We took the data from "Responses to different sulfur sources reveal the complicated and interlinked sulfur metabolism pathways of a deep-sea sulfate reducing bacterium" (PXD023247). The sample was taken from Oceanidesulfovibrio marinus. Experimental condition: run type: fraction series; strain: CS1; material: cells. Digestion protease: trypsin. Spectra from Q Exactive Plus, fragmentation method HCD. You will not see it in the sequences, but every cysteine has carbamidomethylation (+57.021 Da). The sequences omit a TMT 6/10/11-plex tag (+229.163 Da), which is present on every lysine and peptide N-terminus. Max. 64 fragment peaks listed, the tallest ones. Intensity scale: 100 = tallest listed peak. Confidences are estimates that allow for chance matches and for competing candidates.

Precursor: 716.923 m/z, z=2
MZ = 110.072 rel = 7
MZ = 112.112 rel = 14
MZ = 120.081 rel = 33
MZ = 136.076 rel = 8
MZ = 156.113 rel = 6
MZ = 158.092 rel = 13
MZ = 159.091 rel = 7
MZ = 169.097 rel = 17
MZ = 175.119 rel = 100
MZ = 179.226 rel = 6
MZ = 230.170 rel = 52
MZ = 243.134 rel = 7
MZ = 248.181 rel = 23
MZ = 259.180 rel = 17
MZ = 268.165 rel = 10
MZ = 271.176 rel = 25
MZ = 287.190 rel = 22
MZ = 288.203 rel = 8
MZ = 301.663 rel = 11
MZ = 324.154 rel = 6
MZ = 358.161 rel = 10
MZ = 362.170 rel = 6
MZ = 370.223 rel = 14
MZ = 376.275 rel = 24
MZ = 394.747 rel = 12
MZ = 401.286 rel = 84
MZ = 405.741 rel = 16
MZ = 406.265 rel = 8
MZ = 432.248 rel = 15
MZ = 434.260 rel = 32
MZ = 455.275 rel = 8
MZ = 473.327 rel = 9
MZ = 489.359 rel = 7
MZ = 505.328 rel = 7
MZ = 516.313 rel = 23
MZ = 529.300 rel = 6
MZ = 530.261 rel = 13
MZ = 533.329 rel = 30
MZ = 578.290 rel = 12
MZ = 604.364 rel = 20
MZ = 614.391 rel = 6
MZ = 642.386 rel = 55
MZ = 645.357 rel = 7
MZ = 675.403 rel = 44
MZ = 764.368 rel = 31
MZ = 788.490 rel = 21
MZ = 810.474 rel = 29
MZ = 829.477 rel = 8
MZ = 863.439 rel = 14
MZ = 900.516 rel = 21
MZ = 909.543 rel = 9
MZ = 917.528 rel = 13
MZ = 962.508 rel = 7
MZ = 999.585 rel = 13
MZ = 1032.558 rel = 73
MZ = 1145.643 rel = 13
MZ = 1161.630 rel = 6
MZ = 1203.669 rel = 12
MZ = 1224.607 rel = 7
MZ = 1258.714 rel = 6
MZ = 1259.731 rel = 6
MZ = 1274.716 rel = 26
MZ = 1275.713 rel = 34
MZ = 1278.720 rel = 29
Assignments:
m/z 175.119: y1
m/z 288.203: y2
m/z 401.286: y3
m/z 516.313: y4
m/z 645.357: y5
m/z 829.477: y7
m/z 900.516: y8
m/z 999.585: y9
m/z 287.190: b1
m/z 434.260: b2
m/z 533.329: b3
m/z 604.364: b4
m/z 675.403: b5
m/z 788.490: b6
m/z 917.528: b7
m/z 1032.558: b8
m/z 1145.643: b9
m/z 1258.714: b10
m/z 158.092: y1-NH3
m/z 271.176: y2-NH3
m/z 406.265: a2
m/z 243.134: internal IE
m/z 358.161: internal IED
m/z 120.081: imm. F
m/z 230.170: tag ion
Peptide call: GFVAAIEDILR - 99%
Modifications: only the fixed ones
Calculated mass: 1431.8289 Da
Explained intensity: 56%
Neutral mass: 1431.831 Da